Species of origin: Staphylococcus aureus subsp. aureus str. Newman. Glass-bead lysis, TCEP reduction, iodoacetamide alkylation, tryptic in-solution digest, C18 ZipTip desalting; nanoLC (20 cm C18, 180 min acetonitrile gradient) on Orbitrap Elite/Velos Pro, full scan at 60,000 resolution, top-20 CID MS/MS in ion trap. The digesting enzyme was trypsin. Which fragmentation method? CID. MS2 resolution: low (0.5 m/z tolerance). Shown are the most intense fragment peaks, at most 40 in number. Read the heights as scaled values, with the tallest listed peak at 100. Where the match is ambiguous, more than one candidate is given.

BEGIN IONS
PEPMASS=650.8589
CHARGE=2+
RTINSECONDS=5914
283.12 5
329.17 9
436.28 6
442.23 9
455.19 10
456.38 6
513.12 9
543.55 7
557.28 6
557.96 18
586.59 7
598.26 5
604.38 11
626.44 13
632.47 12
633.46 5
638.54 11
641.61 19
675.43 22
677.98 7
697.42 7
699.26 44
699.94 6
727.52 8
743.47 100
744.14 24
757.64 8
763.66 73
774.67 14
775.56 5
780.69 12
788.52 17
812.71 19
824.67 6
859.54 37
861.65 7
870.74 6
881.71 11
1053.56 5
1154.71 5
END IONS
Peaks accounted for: 604.38 y5 | 675.43 y6 | 788.52 y7 | 859.54 y8 | 329.17 b3 | 442.23 b4 | 626.44 b6 | 697.42 b7 | 1053.56 b10 | 1154.71 b11
Sequence: DVNIALANELTK 0.99
Calculated monoisotopic mass: 1299.7034 Da | Mass error: -0.1 ppm | Backbone bonds with an ion: 7 of 11 | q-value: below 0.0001 | Residues whose order the peaks leave open: D1-N3, N8-L10